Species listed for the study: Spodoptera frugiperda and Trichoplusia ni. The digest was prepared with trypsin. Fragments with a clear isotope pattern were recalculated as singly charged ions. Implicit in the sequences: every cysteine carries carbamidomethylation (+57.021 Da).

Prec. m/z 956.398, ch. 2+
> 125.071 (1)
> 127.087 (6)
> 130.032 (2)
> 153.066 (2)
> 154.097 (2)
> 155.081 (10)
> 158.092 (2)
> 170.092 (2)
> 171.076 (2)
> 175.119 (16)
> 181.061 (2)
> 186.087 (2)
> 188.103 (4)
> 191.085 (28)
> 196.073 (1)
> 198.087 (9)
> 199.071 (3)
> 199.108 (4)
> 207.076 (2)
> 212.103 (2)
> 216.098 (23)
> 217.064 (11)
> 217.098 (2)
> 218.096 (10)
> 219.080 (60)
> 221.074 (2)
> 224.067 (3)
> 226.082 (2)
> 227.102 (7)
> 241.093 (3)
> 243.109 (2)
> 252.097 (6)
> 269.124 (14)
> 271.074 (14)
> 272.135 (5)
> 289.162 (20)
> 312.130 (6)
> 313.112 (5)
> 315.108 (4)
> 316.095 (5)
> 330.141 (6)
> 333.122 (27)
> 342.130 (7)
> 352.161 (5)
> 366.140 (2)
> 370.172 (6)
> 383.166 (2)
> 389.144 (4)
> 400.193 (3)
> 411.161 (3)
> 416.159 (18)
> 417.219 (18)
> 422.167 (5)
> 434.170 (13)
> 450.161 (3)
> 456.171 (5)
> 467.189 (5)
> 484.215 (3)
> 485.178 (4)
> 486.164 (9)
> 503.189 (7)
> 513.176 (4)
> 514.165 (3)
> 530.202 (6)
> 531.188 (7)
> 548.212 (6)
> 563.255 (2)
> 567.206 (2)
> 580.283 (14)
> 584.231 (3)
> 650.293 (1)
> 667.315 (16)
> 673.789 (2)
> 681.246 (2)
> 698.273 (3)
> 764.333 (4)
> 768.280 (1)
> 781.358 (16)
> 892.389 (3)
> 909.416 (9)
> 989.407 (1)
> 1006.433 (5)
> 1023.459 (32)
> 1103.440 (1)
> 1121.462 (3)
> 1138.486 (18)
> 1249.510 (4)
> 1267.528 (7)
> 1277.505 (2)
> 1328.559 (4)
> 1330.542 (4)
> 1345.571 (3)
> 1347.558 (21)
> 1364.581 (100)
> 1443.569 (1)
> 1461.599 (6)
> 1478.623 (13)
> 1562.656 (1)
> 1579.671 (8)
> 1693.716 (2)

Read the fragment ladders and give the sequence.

The neutral mass is 1910.781 Da for the 2+ precursor at m/z 956.398.

y series, C-terminal residue first, counted from water plus a proton (19.018):
y1 175.119: +156.101 = R
y2 289.162: +114.043 = N
y3 417.219: +128.057 = Q
y4 580.283: +163.064 = Y
y5 667.315: +87.032 = S
y6 781.358: +114.043 = N
y7 909.416: +128.058 = Q
y8 1023.459: +114.043 = N
y9 1138.486: +115.027 = D
y10 1267.528: +129.042 = E
y11 1364.581: +97.053 = P
y12 1478.623: +114.042 = N
y13 1579.671: +101.048 = T
y14 1693.716: +114.045 = N
Going from the last y ion to the whole peptide (MH+): 218.07 = a gap consistent with A + M(+15.99), or M + S

b series, reading in from the N-terminus, initial value a proton (1.007):
b2 219.080: +218.073 = a gap consistent with A + M(+15.99), or M + S
b3 333.122: +114.042 = N
b4 434.170: +101.048 = T
b5 548.212: +114.042 = N

Result: (218.073 Da)NTNPEDNQNSYQNR, incomplete where a mass is shown.

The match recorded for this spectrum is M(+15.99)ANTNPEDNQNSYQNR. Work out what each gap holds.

218.073 = M(+15.99)A (calculated 218.073)
Peptide mass: 1910.781 Da (calculated).

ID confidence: 99%
Identified fragments: 155.081 b2-CH4SO, 158.092 y1-NH3, 175.119 y1, 186.087 int. AN, 188.103 int. NT-CO, 191.085 a2, 198.087 int. NT-H2O, 199.108 int. PE-CO, 212.103 int. NP, 216.098 int. NT, 219.080 b2, 227.102 int. PE, 243.109 int. NQ, 269.124 b3-CH4SO, 272.135 y2-NH3, 289.162 y2, 312.130 int. NTN-H2O, 315.108 b3-H2O, 316.095 b3-NH3, 330.141 int. NTN, 333.122 b3, 342.130 int. PED, 370.172 b4-CH4SO, 400.193 y3-NH3, 416.159 b4-H2O, 417.219 y3, 434.170 b4, 456.171 int. NPED, 484.215 b5-CH4SO, 530.202 b5-H2O, 531.188 b5-NH3, 548.212 b5, 563.255 y4-NH3, 580.283 y4, 584.231 int. PEDNQ, 650.293 y5-NH3, 667.315 y5, 673.789 y11-H2O 2+, 698.273 int. PEDNQN, 764.333 y6-NH3, 781.358 y6, 892.389 y7-NH3, 909.416 y7, 1006.433 y8-NH3, 1023.459 y8, 1121.462 y9-NH3, 1138.486 y9, 1249.510 y10-H2O, 1267.528 y10, 1347.558 y11-NH3, 1364.581 y11, 1461.599 y12-NH3, 1478.623 y12, 1562.656 y13-NH3, 1579.671 y13, 1693.716 y14